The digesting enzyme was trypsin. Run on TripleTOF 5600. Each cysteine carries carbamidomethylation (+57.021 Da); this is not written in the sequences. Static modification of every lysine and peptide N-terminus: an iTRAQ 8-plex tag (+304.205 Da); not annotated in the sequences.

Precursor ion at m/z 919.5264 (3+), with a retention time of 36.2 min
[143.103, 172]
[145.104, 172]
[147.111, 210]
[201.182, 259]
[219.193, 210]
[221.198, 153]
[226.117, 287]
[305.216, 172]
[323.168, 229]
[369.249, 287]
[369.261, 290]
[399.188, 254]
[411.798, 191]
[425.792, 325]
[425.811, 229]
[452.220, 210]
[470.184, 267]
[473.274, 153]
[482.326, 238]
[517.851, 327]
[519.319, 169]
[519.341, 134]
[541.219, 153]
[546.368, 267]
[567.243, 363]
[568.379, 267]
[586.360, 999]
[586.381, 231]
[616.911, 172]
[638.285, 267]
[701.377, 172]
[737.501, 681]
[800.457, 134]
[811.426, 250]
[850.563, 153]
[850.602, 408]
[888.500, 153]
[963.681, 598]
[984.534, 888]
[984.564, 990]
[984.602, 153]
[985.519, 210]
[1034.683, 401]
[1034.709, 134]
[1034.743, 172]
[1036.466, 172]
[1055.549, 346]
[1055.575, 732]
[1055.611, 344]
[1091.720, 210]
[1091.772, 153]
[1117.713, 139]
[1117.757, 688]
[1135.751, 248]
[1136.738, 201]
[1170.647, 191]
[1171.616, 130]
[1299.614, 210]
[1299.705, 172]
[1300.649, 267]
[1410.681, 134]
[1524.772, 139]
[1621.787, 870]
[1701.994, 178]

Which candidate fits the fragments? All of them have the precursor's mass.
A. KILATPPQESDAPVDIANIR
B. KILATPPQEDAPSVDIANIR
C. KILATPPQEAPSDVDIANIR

B
Match counts for b and y ions: 14 for A, 17 for B and 14 for C.

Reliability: 99%
Marked peaks: {"226.117": "internal PQ", "323.168": "internal PPQ", "369.261": "b(1)++", "425.792": "b(2)++", "470.184": "internal PQED", "473.274": "y(4)", "517.851": "b(4)++", "541.219": "internal PQEDA", "568.379": "b(5)++", "586.360": "y(5)", "616.911": "b(6)++", "701.377": "y(6)", "737.501": "b(1)", "800.457": "y(7)", "811.426": "y(15)++", "850.602": "b(2)", "963.681": "b(3)", "984.534": "y(9)", "1034.709": "b(4)", "1055.575": "y(10)", "1117.757": "b(5)-H2O", "1135.751": "b(5)", "1410.681": "y(13)-NH3", "1524.772": "y(14)", "1621.787": "y(15)", "1701.994": "b(10)"}